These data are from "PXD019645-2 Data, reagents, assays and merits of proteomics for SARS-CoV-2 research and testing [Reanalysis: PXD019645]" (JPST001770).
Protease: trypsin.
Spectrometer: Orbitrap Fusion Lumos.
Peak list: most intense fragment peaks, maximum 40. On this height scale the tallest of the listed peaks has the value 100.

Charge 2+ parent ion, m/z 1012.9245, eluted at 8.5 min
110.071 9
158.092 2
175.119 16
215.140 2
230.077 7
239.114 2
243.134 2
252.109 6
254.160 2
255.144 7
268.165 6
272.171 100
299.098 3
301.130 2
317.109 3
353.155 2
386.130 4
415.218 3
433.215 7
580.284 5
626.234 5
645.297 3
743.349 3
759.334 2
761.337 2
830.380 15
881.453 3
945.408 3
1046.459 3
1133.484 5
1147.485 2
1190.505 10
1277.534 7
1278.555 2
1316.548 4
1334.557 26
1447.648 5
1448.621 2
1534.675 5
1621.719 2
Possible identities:
* NDSSSSLGSGSTDSYFGSNR (99%)
Precursor error: -0.5 ppm
Bonds covered: 16 of 19
Precursor neutral mass: 2023.834 Da
Peak labels:
y1-NH3 158.09
y1 175.12
b2 230.08
b3-H2O 299.10
b3 317.11
b4-H2O 386.13
y4 433.22
y5 580.28
y6 743.35
y15-NH3^2+ 759.33
y7 830.38
y8 945.41
y9 1046.46
y10 1133.48
y11 1190.51
y12 1277.53
y13-H2O 1316.55
y13 1334.56
y14 1447.65
y15 1534.68
y16 1621.72